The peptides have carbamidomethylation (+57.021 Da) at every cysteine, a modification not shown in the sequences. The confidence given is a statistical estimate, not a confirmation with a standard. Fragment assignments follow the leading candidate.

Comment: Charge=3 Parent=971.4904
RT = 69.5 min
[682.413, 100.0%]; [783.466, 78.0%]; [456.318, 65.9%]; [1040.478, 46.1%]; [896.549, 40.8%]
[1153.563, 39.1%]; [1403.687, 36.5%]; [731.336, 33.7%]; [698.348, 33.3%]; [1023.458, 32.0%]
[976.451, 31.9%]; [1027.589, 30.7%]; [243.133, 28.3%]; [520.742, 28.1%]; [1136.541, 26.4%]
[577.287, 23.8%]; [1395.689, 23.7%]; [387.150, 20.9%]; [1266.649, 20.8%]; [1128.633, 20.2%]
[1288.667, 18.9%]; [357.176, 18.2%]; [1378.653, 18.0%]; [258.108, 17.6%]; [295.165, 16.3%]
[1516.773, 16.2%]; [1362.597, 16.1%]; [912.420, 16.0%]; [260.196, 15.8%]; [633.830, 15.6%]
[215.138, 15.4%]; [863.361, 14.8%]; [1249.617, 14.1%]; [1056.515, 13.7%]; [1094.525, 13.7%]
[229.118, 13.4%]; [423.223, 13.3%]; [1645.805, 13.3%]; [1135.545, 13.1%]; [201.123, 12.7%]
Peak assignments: 260.196 [y2 +LK] | 456.318 [y4 +PV] | 682.413 [y6 +PE] | 783.466 [y7 +T] | 896.549 [y8 +L] | 1027.589 [y9 +M] | 1128.633 [y10 +T] | 1288.667 [y11 +C] | 1403.687 [y12 +D] | 1516.773 [y13 +I] | 1645.805 [y14 +E] | 912.420 [b7] | 1040.478 [b8 +Q] | 520.742 [b8++] | 1153.563 [b9 +I] | 577.287 [b9++] | 1266.649 [b10 +L] | 633.830 [b10++] | 1395.689 [b11 +E] | 698.348 [b11++] | 1023.458 [b8-NH3] | 1135.545 [b9-H2O] | 1136.541 [b9-NH3] | 1249.617 [b10-NH3] | 1378.653 [b11-NH3] | 201.123 [int. ID-CO] | 215.138 [int. LT] | 229.118 [int. ID] | 243.133 [int. LE] | 258.108 [int. QE] | 387.150 [int. QEE] | 423.223 [int. PEPV]
Ranked matches:
  QHFIQEEQILEIDCTMLTPEPVLK selected as M+1: fairly confident, 90%
Modified residues: only the fixed ones
Chemical formula: C129H207N31O41S2
Theoretical neutral mass: 2910.4507 Da
Matched intensity: 85%
Bond coverage: 14 of 23
Protein's organism: Homo sapiens
Residues whose order the peaks leave open: Q1-E7, P19-E20, P21-V22, L23-K24

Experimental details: The sample was sourced from Homo sapiens. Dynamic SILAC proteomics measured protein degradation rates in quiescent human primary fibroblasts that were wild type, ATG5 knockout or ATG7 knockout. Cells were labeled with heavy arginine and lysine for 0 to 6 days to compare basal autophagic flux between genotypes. Sample conditions: strain: HCA2-hTert; material: primary fibroblasts; genotype: ATG5 knockout; treatment: heavy SILAC labeling (13C6 Arg, 13C6 Lys); time: 4 days of labeling; medium: SILAC MEM with 15% dialyzed FBS; setting: confluent quiescent culture; fraction: 3. Digest: trypsin. Fragmentation was done with HCD.